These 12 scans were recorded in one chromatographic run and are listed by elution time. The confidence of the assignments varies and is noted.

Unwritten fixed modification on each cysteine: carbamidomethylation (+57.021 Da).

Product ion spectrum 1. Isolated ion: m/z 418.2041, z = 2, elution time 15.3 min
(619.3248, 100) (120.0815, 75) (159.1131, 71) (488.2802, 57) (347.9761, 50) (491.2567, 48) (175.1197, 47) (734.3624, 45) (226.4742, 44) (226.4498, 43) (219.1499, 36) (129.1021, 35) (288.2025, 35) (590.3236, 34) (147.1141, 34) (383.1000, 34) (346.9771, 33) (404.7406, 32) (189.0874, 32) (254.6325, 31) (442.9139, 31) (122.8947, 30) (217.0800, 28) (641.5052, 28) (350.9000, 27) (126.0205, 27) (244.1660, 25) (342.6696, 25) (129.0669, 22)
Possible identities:
1. TDMAELR - very high, 99%
Formula: C33H58N10O13S
Precursor error: +3.7 ppm
Intensity explained: 30%
Order taken from the database: A4-E5
Peak assignments:
y1: 175.1197
a2: 189.0874
b2: 217.0800
y2: 288.2025
y4: 488.2802
y5: 619.3248
y6: 734.3624

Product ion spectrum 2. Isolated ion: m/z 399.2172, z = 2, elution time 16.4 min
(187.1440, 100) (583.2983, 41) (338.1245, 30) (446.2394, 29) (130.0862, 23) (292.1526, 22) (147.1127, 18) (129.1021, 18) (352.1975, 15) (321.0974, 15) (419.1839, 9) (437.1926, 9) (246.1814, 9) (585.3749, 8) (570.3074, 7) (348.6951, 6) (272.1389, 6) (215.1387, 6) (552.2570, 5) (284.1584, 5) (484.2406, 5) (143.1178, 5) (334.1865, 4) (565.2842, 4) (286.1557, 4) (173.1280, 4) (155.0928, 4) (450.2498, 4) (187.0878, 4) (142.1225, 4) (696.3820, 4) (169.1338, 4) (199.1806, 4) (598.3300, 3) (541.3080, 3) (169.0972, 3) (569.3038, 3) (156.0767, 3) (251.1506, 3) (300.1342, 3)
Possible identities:
1. TLHNANK - high, 90%
Formula: C33H56N12O11
Precursor error: +0.9 ppm
Intensity explained: 66%
Order taken from the database: N4-N6
Peak assignments:
y1-H2O: 129.1021
y1-NH3: 130.0862
y1: 147.1127
a2: 187.1440
b2: 215.1387
internal LH: 251.1506
y5++: 292.1526
internal NAN: 300.1342
b3-H2O: 334.1865
y6++: 348.6951
b3: 352.1975
internal HNAN: 437.1926
y4: 446.2394
y5: 583.2983
y6: 696.3820

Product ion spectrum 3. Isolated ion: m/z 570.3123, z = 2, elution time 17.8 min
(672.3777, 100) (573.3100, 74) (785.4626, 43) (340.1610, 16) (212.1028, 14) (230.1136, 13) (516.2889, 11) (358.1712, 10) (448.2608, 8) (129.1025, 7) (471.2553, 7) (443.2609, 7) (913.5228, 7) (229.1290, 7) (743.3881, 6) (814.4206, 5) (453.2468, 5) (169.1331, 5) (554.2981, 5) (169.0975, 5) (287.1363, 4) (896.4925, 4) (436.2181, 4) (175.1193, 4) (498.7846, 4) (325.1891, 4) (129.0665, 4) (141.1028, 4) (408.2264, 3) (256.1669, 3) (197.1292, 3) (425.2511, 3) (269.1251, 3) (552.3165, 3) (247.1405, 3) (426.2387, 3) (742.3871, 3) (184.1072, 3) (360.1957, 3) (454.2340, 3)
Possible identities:
1. GAEPIVNVGQR - very high, 98%
Formula: C48H82N16O16
Precursor error: +0.5 ppm
Intensity explained: 57%
Order taken from the database: G1-A2, E3-P4, N7-V8, G9-Q10
Peak assignments:
b2: 129.0665
y1: 175.1193
a3: 230.1136
y3: 360.1957
y5: 573.3100
y6: 672.3777
y7: 785.4626

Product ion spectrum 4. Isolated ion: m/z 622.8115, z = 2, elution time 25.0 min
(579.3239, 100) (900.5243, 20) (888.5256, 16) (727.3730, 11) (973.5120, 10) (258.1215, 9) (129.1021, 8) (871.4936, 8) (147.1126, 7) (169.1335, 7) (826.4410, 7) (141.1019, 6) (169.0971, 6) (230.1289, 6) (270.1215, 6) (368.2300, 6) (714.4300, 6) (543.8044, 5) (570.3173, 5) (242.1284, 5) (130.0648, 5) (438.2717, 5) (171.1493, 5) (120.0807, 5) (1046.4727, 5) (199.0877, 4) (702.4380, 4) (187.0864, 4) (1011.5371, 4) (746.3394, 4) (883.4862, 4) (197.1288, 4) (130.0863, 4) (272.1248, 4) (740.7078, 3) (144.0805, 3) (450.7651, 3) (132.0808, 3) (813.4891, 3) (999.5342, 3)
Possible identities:
1. VVNWDDVQNR - low, 40%
Peak assignments:
a2: 171.1493
y6: 746.3394
y8: 1046.4727

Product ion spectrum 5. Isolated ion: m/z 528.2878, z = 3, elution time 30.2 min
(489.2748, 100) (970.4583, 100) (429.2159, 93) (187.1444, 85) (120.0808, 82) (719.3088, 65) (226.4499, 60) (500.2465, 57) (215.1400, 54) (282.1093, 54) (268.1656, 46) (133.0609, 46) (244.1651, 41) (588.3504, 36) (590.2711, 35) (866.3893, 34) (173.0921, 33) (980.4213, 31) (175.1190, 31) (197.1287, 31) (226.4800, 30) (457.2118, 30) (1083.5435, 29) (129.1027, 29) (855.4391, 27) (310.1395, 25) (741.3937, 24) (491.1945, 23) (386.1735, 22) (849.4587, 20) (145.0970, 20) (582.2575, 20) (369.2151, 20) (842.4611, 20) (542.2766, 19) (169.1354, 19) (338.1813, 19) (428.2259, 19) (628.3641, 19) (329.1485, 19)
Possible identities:
1. ITATLLN[Deamidated]NLQTHDK - high, 85%
Formula: C68H115N19O24
Precursor error: +3.4 ppm
Intensity explained: 36%
Order taken from the database: I1-T2, A3-L5, L9-Q10, T11-K14
Peak assignments:
y1-H2O: 129.1027
a2: 187.1444
b2-H2O: 197.1287
b2: 215.1400
b3-H2O: 268.1656
b4-H2O: 369.2151
y7++: 428.2259
y4: 500.2465
y9++: 542.2766
y6: 741.3937
b8: 842.4611
y7: 855.4391
y8: 970.4583
y9: 1083.5435

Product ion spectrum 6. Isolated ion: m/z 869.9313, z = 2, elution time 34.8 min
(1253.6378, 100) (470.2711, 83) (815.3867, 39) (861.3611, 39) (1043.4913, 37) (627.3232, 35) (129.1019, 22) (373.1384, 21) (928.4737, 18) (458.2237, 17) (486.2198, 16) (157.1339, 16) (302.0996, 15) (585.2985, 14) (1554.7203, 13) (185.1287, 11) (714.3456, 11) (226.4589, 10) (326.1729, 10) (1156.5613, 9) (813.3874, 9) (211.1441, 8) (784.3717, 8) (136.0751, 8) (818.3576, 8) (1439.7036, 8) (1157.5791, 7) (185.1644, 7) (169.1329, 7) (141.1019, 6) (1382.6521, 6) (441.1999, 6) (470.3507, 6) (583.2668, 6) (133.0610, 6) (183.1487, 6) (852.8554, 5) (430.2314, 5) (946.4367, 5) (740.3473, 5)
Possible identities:
1. IAN[Deamidated]GEPLDITEDPTPR - very high, 99%
Formula: C74H119N19O29
Precursor error: +3.4 ppm
Intensity explained: 74%
Order taken from the database: G4-E5, P13-R16
Peak assignments:
a2: 157.1339
internal PL-CO: 183.1487
b2: 185.1287
internal PL: 211.1441
internal N[Deamidated]GE: 302.0996
internal PLD: 326.1729
internal AN[Deamidated]GE: 373.1384
a5: 458.2237
y4: 470.2711
b5: 486.2198
b6: 583.2668
y5: 585.2985
y11++: 627.3232
y6: 714.3456
y15++: 813.3874
y7: 815.3867
y8: 928.4737
y9: 1043.4913
y11: 1253.6378
y13: 1439.7036
y14: 1554.7203

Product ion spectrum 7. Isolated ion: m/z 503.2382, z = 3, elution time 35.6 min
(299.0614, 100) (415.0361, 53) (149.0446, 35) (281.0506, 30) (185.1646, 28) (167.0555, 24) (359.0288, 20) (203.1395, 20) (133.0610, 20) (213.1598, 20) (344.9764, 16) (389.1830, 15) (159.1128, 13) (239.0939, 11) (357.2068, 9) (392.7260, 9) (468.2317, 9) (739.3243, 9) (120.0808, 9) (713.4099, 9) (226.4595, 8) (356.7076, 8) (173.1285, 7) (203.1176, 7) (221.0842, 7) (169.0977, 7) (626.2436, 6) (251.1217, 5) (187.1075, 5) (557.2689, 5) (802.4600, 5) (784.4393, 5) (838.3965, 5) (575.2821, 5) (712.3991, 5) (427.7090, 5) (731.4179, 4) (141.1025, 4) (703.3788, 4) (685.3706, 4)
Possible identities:
1. FMIFDHAGN[Deamidated]EVAR - low, 45%
Peak assignments:
immonium F: 120.0808
a2: 251.1217
y8++: 427.7090

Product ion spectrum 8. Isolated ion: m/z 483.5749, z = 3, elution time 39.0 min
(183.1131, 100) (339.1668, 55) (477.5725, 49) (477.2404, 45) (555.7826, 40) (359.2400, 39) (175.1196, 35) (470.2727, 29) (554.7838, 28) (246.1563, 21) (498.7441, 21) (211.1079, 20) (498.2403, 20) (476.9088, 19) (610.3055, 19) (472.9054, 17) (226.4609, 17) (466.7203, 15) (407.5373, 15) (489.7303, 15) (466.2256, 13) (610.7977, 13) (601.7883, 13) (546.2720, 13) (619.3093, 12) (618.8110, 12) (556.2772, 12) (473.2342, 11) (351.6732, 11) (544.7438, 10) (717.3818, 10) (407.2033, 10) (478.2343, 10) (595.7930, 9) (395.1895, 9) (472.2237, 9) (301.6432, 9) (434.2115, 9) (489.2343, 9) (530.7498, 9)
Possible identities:
1. QRMADQPFDLAR with an M+1 precursor - very low, 30%
Peak assignments:
y1: 175.1196
y2: 246.1563
b5++: 301.6432
y3: 359.2400
precursor-H2O+++: 477.2404
precursor-NH3+++: 477.5725
b10++: 601.7883

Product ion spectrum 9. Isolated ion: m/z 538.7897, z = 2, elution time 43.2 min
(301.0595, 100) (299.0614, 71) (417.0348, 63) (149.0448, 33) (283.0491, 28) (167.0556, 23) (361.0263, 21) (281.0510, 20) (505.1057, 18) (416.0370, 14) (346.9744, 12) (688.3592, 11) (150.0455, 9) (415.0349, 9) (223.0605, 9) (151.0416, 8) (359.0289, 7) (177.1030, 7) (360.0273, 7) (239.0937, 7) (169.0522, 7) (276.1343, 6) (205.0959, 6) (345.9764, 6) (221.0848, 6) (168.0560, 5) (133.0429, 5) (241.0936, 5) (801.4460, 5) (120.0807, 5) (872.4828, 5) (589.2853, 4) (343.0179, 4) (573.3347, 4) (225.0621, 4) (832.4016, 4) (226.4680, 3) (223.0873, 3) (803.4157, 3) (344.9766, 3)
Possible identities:
1. GFAIDVDALR - low, 50%
2. GFALDTPSLR - very low, 25%
Peak assignments, assuming the first:
immonium F: 120.0807
a2: 177.1030
b2: 205.0959
b3: 276.1343
y5: 573.3347
y6: 688.3592
y7: 801.4460
y8: 872.4828

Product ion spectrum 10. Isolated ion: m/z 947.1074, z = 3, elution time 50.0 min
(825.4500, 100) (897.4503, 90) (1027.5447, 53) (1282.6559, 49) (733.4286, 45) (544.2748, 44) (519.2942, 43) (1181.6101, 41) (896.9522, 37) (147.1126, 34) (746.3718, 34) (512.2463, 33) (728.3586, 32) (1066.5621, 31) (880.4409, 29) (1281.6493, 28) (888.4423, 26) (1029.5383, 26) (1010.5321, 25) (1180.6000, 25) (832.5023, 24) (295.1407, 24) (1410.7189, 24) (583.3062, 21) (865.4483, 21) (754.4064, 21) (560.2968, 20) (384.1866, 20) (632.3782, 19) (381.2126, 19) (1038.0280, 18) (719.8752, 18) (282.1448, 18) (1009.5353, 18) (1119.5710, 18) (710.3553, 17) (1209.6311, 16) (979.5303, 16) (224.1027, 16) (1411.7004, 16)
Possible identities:
1. MIESGALPM[Oxidation]DEICTHQFPLTEFQK with an M+1 precursor - very low, 20%
2. SAHCHDEENVHEQFQKLM[Oxidation]TQLNK - very low, 10%
Peak assignments, assuming the first:
y1: 147.1126
y9-H2O++: 560.2968
y14-H2O++: 880.4409
y8: 1009.5353
y8 iso1: 1010.5321
y9-H2O: 1119.5710

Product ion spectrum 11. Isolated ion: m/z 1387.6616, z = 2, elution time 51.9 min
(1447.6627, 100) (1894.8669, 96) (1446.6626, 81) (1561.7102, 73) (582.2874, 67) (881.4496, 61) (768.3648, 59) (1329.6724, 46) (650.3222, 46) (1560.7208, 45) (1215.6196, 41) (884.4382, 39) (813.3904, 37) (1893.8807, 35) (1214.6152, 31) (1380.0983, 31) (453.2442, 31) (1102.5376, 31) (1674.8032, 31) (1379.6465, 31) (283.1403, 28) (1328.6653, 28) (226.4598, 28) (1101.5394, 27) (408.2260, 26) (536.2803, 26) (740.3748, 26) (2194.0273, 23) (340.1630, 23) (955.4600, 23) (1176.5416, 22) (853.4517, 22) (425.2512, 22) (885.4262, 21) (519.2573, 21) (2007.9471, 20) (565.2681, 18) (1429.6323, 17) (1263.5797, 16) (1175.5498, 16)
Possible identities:
1. PGQGLEWIGRIAPGSGSTYYNEM[Oxidation]FK - moderate, 70%
2. PGQGLEWIGRIAP[Oxidation]GSGSTYYNEMFK - very low, 15%
Peak assignments, assuming the first:
b3: 283.1403
b4: 340.1630
a5: 425.2512
b5: 453.2442
b6-NH3: 565.2681
b6: 582.2874
a7: 740.3748
b7: 768.3648
a8: 853.4517
b8: 881.4496
y17: 1893.8807

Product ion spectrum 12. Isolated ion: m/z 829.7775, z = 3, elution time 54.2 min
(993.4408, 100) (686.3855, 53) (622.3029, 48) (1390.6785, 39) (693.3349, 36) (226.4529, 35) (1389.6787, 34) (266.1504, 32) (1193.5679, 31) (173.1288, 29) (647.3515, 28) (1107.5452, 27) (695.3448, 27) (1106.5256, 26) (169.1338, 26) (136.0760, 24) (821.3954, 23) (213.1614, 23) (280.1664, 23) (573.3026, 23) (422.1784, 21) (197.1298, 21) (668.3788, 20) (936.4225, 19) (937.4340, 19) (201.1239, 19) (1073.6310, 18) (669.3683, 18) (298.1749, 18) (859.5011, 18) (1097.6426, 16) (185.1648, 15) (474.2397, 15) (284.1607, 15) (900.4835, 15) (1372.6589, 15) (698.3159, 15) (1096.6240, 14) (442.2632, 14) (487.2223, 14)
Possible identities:
1. ILMTQTPLSLPVSLGDQASISCR - high, 90%
Formula: C106H183N29O35S2
Precursor error: +9.4 ppm
Intensity explained: 54%
Order taken from the database: I1-T6, P7-L10, P11-V12, S19-I20, S21-R23
Peak assignments:
internal PVS-H2O: 266.1504
internal PLS-H2O: 280.1664
internal PVS: 284.1607
internal PLS: 298.1749
y3: 422.1784
internal LMTQ: 474.2397
y5: 622.3029
y6: 693.3349
y13++: 695.3448
y7: 821.3954
y17++: 900.4835
y8: 936.4225
y8 iso1: 937.4340
y9: 993.4408
y10: 1106.5256
y11: 1193.5679
y13-NH3: 1372.6589
y13: 1389.6787
y13 iso1: 1390.6785

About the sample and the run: The study examines the function of DivIVA-domain proteins of Mycobacterium smegmatis, here the interaction partners of Msm5083 in lipid biogenesis. Anti-FLAG immunoprecipitates from a strain expressing 3XFLAG-tagged Msm5083 and from a control strain carrying the empty 3XFLAG vector, both grown 12 h, were compared in four biological replicates each. Sample conditions: organism: Mycobacterium smegmatis; material: cell lysate immunoprecipitate; treatment: anti-FLAG pull-down; time: 12 h growth. Cleavage enzyme: trypsin. Acquisition details: instrument orbitrap, fragmentation HCD.